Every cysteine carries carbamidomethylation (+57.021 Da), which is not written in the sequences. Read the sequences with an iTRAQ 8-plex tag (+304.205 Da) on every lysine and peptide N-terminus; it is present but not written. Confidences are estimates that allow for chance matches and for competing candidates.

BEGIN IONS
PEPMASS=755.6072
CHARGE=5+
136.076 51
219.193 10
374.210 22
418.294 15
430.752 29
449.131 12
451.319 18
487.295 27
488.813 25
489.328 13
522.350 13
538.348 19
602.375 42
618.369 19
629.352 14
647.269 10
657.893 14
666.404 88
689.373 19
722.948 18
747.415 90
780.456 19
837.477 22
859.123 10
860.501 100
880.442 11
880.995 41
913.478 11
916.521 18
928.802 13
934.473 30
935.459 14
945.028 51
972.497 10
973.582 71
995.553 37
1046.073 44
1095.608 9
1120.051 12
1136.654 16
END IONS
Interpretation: LAEEIIYGEDM(ox)VTTGASNDIQQVANIAKR, probability 0.99
Mods: oxidation on M11 | Formula: C148[13C]14H269N43[15N]2O55S | Precursor error: +6.1 ppm | Bond coverage: 20 of 28 | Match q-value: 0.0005 | Precursor neutral mass: 3773.000 Da | Order not fixed by the main ion series: G8-M11, A24-R29
Fragment matches: imm. Y (136.076); b1 (418.294); int GEDM(ox) (449.131); y6(2+) (488.813); b2 (489.328); y7(2+) (538.348); y8(2+) (602.375); b3 (618.369); y9-NH3(2+) (657.893); y9(2+) (666.404); y10(2+) (722.948); b4 (747.415); y11(2+) (780.456); y12(2+) (837.477); b5 (860.501); y13(2+) (880.995); y14(2+) (916.521); y23(3+) (934.473); y15(2+) (945.028); b6 (973.582); y16(2+) (995.553); y17(2+) (1046.073); y18(2+) (1095.608); b7 (1136.654)

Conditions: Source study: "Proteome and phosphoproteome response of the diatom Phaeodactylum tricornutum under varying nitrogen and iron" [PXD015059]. organism=Phaeodactylum tricornutum. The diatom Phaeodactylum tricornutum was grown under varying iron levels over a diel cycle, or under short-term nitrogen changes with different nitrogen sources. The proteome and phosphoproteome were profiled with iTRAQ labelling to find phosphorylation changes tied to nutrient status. Recorded for this sample: material: cells. The digest was prepared with trypsin. Measured on LTQ Orbitrap Velos.